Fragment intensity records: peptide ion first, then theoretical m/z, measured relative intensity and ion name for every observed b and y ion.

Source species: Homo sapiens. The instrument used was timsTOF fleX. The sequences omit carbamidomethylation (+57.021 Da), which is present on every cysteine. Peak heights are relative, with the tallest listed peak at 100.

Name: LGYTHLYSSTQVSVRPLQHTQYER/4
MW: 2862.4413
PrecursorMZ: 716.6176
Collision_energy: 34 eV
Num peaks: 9
848.430 32 b7
870.961 35 y14 2+
921.484 88 y15 2+
935.462 78 b8
1008.516 100 y17 2+
1016.037 85 b18 2+
1022.494 46 b9
1084.566 69 b19 2+
1090.048 58 y18 2+

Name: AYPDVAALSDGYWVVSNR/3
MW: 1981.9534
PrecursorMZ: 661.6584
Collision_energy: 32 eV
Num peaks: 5
874.934 41 y16 2+
923.473 70 y7
980.495 69 y8
1060.495 100 b11
1095.522 70 y9

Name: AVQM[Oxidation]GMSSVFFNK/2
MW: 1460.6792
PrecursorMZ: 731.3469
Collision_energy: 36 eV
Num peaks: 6
828.425 82 y7
907.401 84 b9
959.466 47 y8
1016.487 94 y9
1054.470 100 b10
1163.522 76 y10

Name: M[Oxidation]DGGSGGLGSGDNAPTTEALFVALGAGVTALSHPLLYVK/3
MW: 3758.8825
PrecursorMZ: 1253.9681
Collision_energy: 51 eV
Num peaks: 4
892.346 55 b11
956.556 51 y8
1007.373 68 b12
1070.630 100 y21 2+

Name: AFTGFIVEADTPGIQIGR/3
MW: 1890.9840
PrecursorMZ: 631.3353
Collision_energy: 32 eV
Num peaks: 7
865.445 100 b8
936.483 44 b9
956.516 54 y9
1027.553 80 y10
1051.510 89 b10
1152.557 39 b11
1156.596 19 y11

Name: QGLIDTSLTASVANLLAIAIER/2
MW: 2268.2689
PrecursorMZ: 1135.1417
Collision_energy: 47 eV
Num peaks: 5
929.494 48 b9
1000.531 47 b10
1012.615 57 y9
1083.652 16 y10
1087.563 100 b11

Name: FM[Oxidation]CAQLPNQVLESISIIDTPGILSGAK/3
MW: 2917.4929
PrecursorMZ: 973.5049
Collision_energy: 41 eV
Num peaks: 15
526.179 18 b4
654.237 5 b5
742.446 10 y8
767.321 7 b6
843.493 16 y9
857.485 19 y17 2+
907.019 28 y18 2+
958.520 100 y10
978.417 14 b8
1071.604 89 y11
1076.597 29 y21 2+
1106.476 36 b9
1133.139 35 y22 2+
1205.544 29 b10
1271.721 12 y13

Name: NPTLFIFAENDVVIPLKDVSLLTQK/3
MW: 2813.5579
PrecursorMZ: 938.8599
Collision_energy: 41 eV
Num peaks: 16
833.456 13 b7
904.493 38 b8
956.044 100 y17 2+
956.533 36 b17 2+
991.562 77 y18 2+
1031.609 52 y9
1033.535 43 b9
1063.580 41 b19 2+
1065.096 67 y19 2+
1121.638 56 y20 2+
1144.694 12 y10
1147.578 35 b10
1241.746 29 y11
1251.714 38 y22 2+
1334.733 24 b24 2+
1350.765 12 y24 2+